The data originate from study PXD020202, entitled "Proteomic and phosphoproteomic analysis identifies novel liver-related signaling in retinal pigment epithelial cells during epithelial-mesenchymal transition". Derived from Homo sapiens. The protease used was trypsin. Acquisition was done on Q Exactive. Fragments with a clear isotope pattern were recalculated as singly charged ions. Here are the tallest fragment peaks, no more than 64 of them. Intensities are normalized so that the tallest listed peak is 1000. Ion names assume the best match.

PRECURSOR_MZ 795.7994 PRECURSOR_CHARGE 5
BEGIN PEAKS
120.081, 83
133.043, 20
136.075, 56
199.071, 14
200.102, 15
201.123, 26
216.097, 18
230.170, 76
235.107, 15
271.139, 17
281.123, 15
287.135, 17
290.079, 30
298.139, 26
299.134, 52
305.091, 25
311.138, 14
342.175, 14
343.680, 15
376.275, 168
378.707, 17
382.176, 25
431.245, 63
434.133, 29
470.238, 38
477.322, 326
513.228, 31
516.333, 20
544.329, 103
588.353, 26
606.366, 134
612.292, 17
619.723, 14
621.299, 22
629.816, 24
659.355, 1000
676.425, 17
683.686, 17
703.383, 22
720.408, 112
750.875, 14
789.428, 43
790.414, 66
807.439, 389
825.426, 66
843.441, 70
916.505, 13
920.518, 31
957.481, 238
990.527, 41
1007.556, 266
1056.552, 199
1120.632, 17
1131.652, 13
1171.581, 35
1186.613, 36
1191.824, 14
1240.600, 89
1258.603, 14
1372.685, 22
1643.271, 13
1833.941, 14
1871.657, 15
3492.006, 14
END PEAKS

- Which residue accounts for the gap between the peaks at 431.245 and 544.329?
  Peak-to-peak difference 113.084; matches leucine or isoleucine (L/I), residue mass 113.084.

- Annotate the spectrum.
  {"y1 +K[TMT6plex]": 376.28, "y2 +T": 477.32, "y3 +E": 606.37, "y4 +N": 720.41, "y5 +S": 807.44, "y6 +I": 920.52, "y7 +S": 1007.56, "y8 +I": 1120.63, "b2 +[TMT6plex]-SN": 431.25, "b3 +L": 544.33, "b4 +D": 659.36, "b6 +PS": 843.44, "b7 +N": 957.48, "b8 +V": 1056.55, "b9 +D": 1171.58, "b10 +S": 1258.60, "y3-H2O": 588.35, "y4-NH3": 703.38, "y5-H2O": 789.43, "y5-NH3": 790.41, "y7-NH3": 990.53, "b6-H2O": 825.43, "b10-H2O": 1240.60, "a3": 516.33, "int AQ": 200.10, "int SL": 201.12, "int SQ": 216.10, "int YA": 235.11, "int AAQ": 271.14, "int PSN-H2O": 281.12, "int QAS": 287.14, "int C[Carbamidomethyl]E": 290.08, "int PSN": 299.13, "int SGC[Carbamidomethyl]": 305.09, "int FY": 311.14, "int AAQA": 342.18, "int FYA": 382.18, "int SGC[Carbamidomethyl]E": 434.13, "int PSNVD": 513.23, "Imm-F": 120.08, "Imm-C(cam)": 133.04, "Imm-Y": 136.08, "cleaved tag": 230.17}

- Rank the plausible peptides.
  [TMT6plex]-SNLDPSNVDSLFYAAQASQALSGC[Carbamidomethyl]EISISNETK[TMT6plex]
Probability correct: 0.99

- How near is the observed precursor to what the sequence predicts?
  From the calculated m/z, 795.7997, an error of -0.4 ppm follows.